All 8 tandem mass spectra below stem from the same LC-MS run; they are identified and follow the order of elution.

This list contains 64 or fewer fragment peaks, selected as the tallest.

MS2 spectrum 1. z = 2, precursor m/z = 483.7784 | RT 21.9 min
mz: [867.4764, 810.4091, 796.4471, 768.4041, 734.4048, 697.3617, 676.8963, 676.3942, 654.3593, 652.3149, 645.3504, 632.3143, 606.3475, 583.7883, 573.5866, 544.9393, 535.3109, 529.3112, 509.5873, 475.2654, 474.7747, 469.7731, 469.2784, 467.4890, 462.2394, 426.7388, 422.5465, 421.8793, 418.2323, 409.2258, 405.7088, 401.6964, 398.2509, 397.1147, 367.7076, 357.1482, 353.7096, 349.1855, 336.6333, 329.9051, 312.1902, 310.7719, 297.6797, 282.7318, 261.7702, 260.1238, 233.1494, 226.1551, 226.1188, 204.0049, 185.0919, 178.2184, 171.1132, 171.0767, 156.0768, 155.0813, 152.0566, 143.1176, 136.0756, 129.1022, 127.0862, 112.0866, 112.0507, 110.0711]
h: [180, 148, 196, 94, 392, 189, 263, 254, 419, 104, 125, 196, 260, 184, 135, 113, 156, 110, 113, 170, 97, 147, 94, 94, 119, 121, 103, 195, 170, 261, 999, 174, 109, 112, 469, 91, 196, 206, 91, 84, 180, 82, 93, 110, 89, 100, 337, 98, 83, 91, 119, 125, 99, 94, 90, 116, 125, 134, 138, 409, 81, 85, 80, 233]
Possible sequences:
  VAARHAQTI 99%
Matched peaks: 367.7076 [b7^2] | 734.4048 [b7] | 233.1494 [y2] | 409.2258 [b8-H2O^2] | 606.3475 [b6] | 110.0711 [immonium H] | 796.4471 [y7] | 867.4764 [y8] | 475.2654 [p-NH3^2] | 418.2323 [b8^2] | 535.3109 [b5] | 143.1176 [a2] | 398.2509 [b4] | 171.1132 [b2] | 474.7747 [p-H2O^2] | 112.0866 [immonium R-NH3]

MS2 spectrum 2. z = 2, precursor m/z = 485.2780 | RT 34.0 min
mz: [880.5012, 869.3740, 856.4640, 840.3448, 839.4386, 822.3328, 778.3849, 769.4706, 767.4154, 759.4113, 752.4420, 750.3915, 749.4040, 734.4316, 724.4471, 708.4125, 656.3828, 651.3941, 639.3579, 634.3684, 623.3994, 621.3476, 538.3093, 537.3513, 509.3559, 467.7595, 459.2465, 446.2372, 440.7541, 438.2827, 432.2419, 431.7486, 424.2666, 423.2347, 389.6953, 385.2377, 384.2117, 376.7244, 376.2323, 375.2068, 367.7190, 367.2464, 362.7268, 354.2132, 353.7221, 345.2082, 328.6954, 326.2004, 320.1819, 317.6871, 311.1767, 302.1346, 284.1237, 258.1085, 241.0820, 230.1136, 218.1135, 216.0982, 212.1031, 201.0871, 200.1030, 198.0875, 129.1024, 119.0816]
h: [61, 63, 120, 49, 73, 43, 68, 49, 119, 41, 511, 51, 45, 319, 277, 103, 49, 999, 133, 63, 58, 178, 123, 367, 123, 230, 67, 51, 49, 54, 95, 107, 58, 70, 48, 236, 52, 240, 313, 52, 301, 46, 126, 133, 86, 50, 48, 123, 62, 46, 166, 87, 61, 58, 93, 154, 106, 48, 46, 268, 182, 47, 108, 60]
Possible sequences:
  LPRAVNTQA 99%
Matched peaks: 651.3941 [b6] | 752.4420 [b7] | 537.3513 [b5] | 734.4316 [b7-H2O] | 367.7190 [b7-H2O^2] | 724.4471 [a7] | 201.0871 [y2-NH3] | 376.7244 [b7^2] | 200.1030 [y2-H2O] | 230.1136 [internal TQ] | 639.3579 [internal PRAVNT] | 509.3559 [a5] | 538.3093 [internal PRAVN] | 326.2004 [b6^2] | 856.4640 [y8] | 431.7486 [b8-H2O^2] | 218.1135 [y2] | 432.2419 [b8-NH3^2] | 302.1346 [y3-NH3] | 839.4386 [y8-NH3] | 634.3684 [b6-NH3] | 880.5012 [b8] | 424.2666 [internal PRAV] | 623.3994 [a6] | 438.2827 [b4] | 440.7541 [b8^2] | 216.0982 [internal NT] | 198.0875 [internal NT-H2O] | 317.6871 [b6-NH3^2] | 212.1031 [internal TQ-H2O] | 367.2464 [b3] | 759.4113 [y7]

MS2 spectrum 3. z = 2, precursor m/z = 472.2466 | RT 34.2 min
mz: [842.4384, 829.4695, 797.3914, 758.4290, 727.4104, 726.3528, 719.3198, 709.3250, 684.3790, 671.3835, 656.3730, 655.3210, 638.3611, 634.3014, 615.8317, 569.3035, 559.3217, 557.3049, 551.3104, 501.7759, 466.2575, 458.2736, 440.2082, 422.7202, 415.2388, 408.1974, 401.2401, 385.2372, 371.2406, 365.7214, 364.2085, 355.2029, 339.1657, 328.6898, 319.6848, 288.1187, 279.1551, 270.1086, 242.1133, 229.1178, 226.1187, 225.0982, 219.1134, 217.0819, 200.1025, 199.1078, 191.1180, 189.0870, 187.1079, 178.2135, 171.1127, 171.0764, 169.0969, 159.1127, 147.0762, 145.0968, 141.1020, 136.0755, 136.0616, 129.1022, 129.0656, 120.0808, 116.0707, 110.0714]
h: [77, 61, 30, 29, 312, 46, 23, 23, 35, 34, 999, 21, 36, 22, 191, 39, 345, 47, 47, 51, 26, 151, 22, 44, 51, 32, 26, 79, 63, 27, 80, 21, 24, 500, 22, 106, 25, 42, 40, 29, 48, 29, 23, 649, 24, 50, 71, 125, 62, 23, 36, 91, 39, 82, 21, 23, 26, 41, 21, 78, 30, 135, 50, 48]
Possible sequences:
  TDAPTSPRV 99%
Matched peaks: 656.3730 [y6] | 217.0819 [b2] | 328.6898 [y6^2] | 559.3217 [y5] | 727.4104 [y7] | 458.2736 [y4] | 189.0870 [a2] | 288.1187 [b3] | 364.2085 [y7^2] | 842.4384 [y8] | 371.2406 [y3] | 199.1078 [internal PT] | 270.1086 [b3-H2O] | 169.0969 [internal AP] | 171.1127 [internal PT-CO] | 638.3611 [y6-H2O] | 141.1020 [internal AP-CO] | 319.6848 [y6-H2O^2] | 355.2029 [y7-H2O^2]

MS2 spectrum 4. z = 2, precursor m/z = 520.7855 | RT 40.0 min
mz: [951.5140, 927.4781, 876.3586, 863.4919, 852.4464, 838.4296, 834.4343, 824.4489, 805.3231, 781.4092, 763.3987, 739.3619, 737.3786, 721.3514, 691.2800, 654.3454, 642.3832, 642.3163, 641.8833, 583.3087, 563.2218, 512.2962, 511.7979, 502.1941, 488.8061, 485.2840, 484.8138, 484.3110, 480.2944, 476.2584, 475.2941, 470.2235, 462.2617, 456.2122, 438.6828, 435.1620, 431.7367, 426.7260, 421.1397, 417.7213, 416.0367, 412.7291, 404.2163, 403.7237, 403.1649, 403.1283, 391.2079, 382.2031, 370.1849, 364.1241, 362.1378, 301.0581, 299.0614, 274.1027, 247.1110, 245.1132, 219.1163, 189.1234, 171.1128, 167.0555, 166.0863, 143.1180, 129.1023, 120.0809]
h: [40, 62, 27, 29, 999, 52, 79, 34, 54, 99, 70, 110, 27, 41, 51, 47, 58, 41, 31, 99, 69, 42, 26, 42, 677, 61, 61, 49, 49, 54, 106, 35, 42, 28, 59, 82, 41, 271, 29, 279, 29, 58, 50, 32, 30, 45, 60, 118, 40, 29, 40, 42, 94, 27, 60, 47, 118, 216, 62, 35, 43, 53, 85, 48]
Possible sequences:
  LPKEDPTAVA 99%
Matched peaks: 852.4464 [b8] | 417.7213 [b8-H2O^2] | 426.7260 [b8^2] | 189.1234 [y2] | 382.2031 [b7-H2O^2] | 583.3087 [b5] | 781.4092 [b7] | 834.4343 [b8-H2O] | 763.3987 [b7-H2O] | 171.1128 [y2-H2O] | 927.4781 [y9] | 391.2079 [b7^2] | 476.2584 [b9^2] | 951.5140 [b9] | 470.2235 [internal PKED] | 824.4489 [a8]

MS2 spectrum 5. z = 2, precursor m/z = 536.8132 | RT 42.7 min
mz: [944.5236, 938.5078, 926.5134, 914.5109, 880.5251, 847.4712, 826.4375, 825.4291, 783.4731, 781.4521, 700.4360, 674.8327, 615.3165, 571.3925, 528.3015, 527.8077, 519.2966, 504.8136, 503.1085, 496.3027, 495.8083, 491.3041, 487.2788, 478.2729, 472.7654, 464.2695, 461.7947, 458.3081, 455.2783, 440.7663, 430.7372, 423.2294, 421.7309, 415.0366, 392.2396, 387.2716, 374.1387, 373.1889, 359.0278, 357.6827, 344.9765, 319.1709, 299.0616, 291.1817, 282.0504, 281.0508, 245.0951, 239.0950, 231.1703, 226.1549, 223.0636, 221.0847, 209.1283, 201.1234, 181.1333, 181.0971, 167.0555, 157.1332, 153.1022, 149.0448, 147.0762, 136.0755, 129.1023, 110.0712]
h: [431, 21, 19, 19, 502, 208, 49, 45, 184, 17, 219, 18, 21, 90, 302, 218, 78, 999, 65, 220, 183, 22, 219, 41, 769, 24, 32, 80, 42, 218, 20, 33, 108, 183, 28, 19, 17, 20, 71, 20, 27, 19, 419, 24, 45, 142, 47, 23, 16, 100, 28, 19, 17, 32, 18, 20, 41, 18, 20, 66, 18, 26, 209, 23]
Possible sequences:
  KPM[Oxidation]EIARIV 99%
Matched peaks: 504.8136 [p-CH4SO^2] | 472.7654 [y8^2] | 880.5251 [y8-CH4SO] | 944.5236 [y8] | 528.3015 [p-NH3^2] | 700.4360 [y6] | 527.8077 [p-H2O^2] | 440.7663 [y8-CH4SO^2] | 847.4712 [y7] | 783.4731 [y7-CH4SO] | 421.7309 [b7^2] | 226.1549 [b2] | 571.3925 [y5] | 458.3081 [y4] | 825.4291 [b7-NH3] | 478.2729 [b8^2] | 938.5078 [b8-NH3] | 615.3165 [b5] | 373.1889 [b3] | 926.5134 [y8-H2O] | 387.2716 [y3] | 374.1387 [internal PM[Oxidation]E] | 209.1283 [b2-NH3] | 231.1703 [y2]

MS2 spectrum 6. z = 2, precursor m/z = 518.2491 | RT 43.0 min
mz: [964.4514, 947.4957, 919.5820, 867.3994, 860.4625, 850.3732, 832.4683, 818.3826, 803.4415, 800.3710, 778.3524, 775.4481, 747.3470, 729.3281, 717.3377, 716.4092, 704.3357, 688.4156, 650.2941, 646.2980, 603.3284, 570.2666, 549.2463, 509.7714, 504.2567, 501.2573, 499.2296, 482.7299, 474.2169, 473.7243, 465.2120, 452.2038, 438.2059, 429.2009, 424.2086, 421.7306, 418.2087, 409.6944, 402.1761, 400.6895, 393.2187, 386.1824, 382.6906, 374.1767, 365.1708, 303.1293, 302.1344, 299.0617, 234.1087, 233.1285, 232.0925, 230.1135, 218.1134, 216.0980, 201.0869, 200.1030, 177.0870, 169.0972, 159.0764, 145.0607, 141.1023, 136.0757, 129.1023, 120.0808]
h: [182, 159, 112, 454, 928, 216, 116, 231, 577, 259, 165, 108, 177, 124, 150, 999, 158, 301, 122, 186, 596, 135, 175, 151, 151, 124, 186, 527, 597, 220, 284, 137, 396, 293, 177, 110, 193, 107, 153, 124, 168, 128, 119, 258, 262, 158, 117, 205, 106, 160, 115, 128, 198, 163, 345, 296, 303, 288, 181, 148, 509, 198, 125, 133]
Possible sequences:
  APYTHFTQA 99%
Matched peaks: 474.2169 [y8-NH3^2] | 482.7299 [y8^2] | 141.1023 [a2] | 867.3994 [y7] | 201.0869 [y2-NH3] | 200.1030 [y2-H2O] | 169.0972 [b2] | 465.2120 [b8-NH3^2] | 800.3710 [b7-H2O] | 818.3826 [b7] | 473.7243 [b8^2] | 850.3732 [y7-NH3] | 218.1134 [y2] | 136.0757 [immonium Y] | 499.2296 [internal PYTH] | 646.2980 [internal PYTHF] | 964.4514 [y8] | 747.3470 [internal PYTHFT] | 549.2463 [internal YTHF] | 704.3357 [y6] | 402.1761 [internal YTH] | 717.3377 [b6] | 570.2666 [b5] | 120.0808 [immonium F] | 386.1824 [internal THF] | 400.6895 [b7-H2O^2] | 302.1344 [y3-NH3] | 409.6944 [b7^2]

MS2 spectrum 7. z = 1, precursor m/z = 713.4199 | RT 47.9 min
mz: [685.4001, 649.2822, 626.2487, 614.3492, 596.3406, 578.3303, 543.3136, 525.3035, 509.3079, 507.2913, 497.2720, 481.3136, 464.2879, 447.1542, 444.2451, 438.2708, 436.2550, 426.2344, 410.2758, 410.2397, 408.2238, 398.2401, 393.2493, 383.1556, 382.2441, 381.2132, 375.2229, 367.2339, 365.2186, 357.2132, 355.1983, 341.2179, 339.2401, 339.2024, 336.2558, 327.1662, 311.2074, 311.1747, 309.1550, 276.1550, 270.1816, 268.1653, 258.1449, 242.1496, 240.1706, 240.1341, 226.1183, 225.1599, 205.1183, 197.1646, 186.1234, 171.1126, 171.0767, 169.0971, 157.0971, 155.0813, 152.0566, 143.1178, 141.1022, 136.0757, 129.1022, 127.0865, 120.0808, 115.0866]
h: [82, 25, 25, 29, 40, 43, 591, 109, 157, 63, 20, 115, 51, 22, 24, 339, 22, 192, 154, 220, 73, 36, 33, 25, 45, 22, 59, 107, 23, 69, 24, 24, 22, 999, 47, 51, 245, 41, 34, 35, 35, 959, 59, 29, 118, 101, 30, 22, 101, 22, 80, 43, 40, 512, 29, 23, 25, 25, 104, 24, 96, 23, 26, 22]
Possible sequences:
  VAPAVASV 99%
Matched peaks: 339.2024 [b4] | 268.1653 [b3] | 543.3136 [y6] | 169.0971 [internal AP] | 438.2708 [b5] | 311.2074 [a4] | 426.2344 [internal PAVAS] | 509.3079 [b6] | 410.2758 [a5] | 240.1706 [a3] | 481.3136 [a6] | 525.3035 [y6-H2O] | 141.1022 [internal AP-CO] | 240.1341 [internal APA] | 205.1183 [y2] | 357.2132 [y4-H2O] | 258.1449 [y3-H2O] | 375.2229 [y4] | 578.3303 [b7-H2O] | 171.1126 [b2] | 596.3406 [b7] | 276.1550 [y3] | 242.1496 [internal AVA] | 614.3492 [y7] | 143.1178 [a2]

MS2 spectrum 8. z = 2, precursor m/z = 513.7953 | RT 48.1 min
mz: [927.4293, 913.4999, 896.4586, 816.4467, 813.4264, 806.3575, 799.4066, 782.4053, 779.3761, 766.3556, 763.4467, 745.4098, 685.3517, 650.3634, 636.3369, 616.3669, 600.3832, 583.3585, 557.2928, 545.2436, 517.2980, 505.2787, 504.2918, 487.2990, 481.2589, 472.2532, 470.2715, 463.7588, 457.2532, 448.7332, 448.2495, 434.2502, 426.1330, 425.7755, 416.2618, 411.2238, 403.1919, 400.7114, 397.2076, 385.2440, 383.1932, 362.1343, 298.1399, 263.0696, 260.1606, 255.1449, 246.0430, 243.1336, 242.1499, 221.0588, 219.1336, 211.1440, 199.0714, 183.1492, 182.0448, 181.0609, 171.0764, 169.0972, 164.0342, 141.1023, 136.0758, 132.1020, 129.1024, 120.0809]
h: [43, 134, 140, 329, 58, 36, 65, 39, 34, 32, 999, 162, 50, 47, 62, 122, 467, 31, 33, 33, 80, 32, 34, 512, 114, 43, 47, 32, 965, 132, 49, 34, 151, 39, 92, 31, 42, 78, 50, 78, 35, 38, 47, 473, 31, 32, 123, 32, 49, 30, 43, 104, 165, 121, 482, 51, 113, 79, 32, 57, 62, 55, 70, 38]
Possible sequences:
  LPAEVKEQI 99%
Matched peaks: 457.2532 [y8^2] | 816.4467 [y7] | 745.4098 [y6] | 913.4999 [y8] | 616.3669 [y5] | 183.1492 [a2] | 211.1440 [b2] | 517.2980 [y4] | 132.1020 [y1] | 397.2076 [internal PAEV] | 242.1499 [y2-H2O] | 448.2495 [b8^2] | 298.1399 [internal PAE] | 505.2787 [p-NH3^2] | 243.1336 [y2-NH3] | 411.2238 [b4] | 260.1606 [y2]

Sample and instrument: The sample comes from Homo sapiens. Sample details: extract: HLA-I bound peptides (immunoprecipitation). The samples were not digested with a protease. The spectra come from Orbitrap Fusion Lumos, and fragmentation was by HCD.